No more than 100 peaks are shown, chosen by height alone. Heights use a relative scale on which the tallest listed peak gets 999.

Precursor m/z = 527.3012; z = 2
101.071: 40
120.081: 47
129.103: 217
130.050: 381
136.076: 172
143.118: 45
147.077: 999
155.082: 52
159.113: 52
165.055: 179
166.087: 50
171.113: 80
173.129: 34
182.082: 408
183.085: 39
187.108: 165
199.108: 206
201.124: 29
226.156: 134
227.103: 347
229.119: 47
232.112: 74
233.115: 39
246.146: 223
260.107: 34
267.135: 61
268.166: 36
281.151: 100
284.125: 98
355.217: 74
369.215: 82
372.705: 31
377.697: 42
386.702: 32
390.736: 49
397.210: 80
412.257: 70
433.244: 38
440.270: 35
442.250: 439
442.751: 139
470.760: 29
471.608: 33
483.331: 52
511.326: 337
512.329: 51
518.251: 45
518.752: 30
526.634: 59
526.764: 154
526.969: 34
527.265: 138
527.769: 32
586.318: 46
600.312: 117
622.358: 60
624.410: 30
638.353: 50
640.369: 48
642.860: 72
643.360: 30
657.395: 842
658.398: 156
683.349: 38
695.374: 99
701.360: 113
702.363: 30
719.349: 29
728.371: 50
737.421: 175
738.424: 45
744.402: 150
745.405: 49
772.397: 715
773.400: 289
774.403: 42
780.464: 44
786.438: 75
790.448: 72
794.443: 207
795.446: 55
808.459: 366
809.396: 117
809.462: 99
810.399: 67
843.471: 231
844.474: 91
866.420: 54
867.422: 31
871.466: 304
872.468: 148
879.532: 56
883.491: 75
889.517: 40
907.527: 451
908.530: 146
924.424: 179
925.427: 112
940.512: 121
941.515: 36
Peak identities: 147.077 is y1 +Q | 246.146 is y2 +V | 657.395 is y6 | 786.438 is y7 +E | 883.491 is y8 +P | 442.250 is y8 2+ | 940.512 is y9 +G | 470.760 is y9 2+ | 171.113 is b2 +LG | 268.166 is b3 +P | 397.210 is b4 +E | 622.358 is b6 +PK | 808.459 is b8 +SV | 907.527 is b9 +V | 130.050 is y1-NH3 | 229.119 is y2-NH3 | 640.369 is y6-NH3 | 433.244 is y8-H2O 2+ | 790.448 is b8-H2O | 889.517 is b9-H2O | 143.118 is a2 | 369.215 is a4 | 780.464 is a8 | 879.532 is a9 | 155.082 is internal-GP | 159.113 is internal-SV-CO | 187.108 is internal-SV | 199.108 is internal-PE-CO | 226.156 is internal-PK | 227.103 is internal-PE | 284.125 is internal-GPE | 412.257 is internal-PKSV | 511.326 is internal-PKSVV | 638.353 is internal-PEPKSV | 101.071 is Q immonium | 442.751 is y8 2+ 13C | 512.329 is internal-PKSVV 13C | 658.398 is y6 13C | 809.462 is b8 13C | 908.530 is b9 13C | 941.515 is y9 13C
Proposed sequence: LGPEPKSVVQ
Conf.: 99%
Modifications: none
Molecular formula: C47H80N12O15
Calculated monoisotopic mass: 1052.5866 Da
Precursor error: +1.2 ppm
Matched intensity: 53%
Backbone bonds with an ion: 7 of 9
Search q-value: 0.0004
Termini: one end was not made by the enzyme

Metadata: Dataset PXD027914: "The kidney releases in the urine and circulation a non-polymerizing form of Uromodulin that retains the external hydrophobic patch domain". This sample is of Homo sapiens origin. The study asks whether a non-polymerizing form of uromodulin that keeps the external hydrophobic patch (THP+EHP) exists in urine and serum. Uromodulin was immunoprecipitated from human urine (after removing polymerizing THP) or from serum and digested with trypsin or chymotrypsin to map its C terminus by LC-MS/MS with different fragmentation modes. Conditions of this sample: method: Orbitrap Fusion Lumos, chymotrypsin digest, EThcD. Protease: chymotrypsin. Spectra were acquired by HCD fragmentation.